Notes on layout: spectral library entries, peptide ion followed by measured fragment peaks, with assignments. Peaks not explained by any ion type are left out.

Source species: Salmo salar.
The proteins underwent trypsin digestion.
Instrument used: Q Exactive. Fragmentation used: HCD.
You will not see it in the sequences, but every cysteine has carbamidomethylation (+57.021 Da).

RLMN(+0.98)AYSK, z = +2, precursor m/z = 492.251
(101.107, 6)[imm K] (129.102, 98)[y1-H2O] (130.086, 53)[y1-NH3] (136.075, 88)[imm Y] (147.112, 60)[y1] (216.134, 25)[y2-H2O]
(234.144, 73)[y2] (373.239, 6)[a3] (397.206, 15)[y3] (401.232, 13)[b3] (468.243, 13)[y4] (499.229, 10)[b4-NH3]
(516.259, 100)[b4] (570.267, 8)[b5-NH3] (587.295, 78)[b5] (722.364, 29)[a6] (750.359, 38)[b6] (809.390, 12)[y7-H2O]
(837.384, 18)[b7]
Posterior probability: 99%

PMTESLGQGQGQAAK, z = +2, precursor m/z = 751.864
(129.102, 25)[y1-H2O] (130.087, 22)[y1-NH3] (147.113, 26)[y1] (201.106, 100)[a2] (218.151, 19)[y2] (229.100, 58)[b2]
(231.097, 21)[internal-TE] (289.186, 23)[y3] (330.148, 33)[b3] (441.178, 18)[b4-H2O] (459.192, 18)[b4] (474.269, 18)[y5]
(528.212, 13)[b5-H2O] (659.340, 27)[y7] (742.861, 22)[precursor-H2O²⁺] (844.423, 36)[y9] (957.501, 19)[y10] (1044.529, 20)[y11]
Posterior probability: 99%